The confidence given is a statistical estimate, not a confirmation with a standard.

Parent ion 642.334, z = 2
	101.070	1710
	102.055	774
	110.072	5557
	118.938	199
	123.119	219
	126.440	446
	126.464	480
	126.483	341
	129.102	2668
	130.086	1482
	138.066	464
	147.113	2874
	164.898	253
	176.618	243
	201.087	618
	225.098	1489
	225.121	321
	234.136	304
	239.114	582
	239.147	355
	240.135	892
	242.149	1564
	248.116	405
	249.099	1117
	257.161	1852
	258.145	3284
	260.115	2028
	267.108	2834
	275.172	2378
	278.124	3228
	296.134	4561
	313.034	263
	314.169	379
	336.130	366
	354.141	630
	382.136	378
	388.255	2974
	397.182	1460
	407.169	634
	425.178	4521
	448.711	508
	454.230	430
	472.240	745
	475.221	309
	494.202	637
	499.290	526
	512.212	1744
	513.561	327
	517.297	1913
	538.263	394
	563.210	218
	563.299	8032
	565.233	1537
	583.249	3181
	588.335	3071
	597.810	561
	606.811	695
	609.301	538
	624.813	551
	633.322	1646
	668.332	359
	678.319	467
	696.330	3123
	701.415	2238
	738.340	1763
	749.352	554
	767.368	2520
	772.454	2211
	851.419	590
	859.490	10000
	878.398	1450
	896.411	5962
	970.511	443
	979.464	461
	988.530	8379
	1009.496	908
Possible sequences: {"ASHESAIAELQK": "99%"}
Mods: none
Monoisotopic mass: 1282.6517 Da
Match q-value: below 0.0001
Protein match: Uncharacterized protein (SMACR_03465, A0A8S8ZXP4)
Protein positions: 488-499
Species: Sordaria macrospora
Assigned peaks: 859.490 y8, 988.530 y9, 563.299 y10++, 896.411 b9, 110.072 immonium H, 296.134 b3, 425.178 b4, 258.145 y2-NH3, 278.124 b3-H2O, 583.249 b6, 696.330 b7, 588.335 y5, 388.255 y3, 147.113 y1, 267.108 HE internal, 129.102 y1-H2O, 767.368 b8, 275.172 y2, 701.415 y6, 772.454 y7, 517.297 y4, 257.161 y2-H2O, 512.212 b5, 101.070 immonium Q, 633.322 p-H2O++, 242.149 LQ internal, 565.233 b6-H2O, 225.098 SH internal, 130.086 y1-NH3, 397.182 a4, 878.398 b9-H2O, 249.099 HE-H2O internal, 1009.496 b10, 102.055 immonium E, 606.811 y11++, 494.202 b5-H2O, 407.169 b4-H2O, 354.141 SHE internal, 201.087 AE internal, 239.114 HE-CO internal, 597.810 y11-H2O++, 749.352 b8-H2O, 499.290 y4-H2O, 448.711 b9++, 678.319 b7-H2O, 970.511 y9-H2O, 314.169 IAE internal, 336.130 SHE-H2O internal, 668.332 a7

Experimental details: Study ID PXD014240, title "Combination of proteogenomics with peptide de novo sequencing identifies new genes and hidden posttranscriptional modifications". This one is from Sordaria macrospora. Recorded for this sample: strain: R19027 (wild type); genotype: wild type; genome: PRJNA391581; material: mycelium; time: 7 days; medium: BMM liquid medium; method: trypsin digestion, pH 8. Digested with trypsin.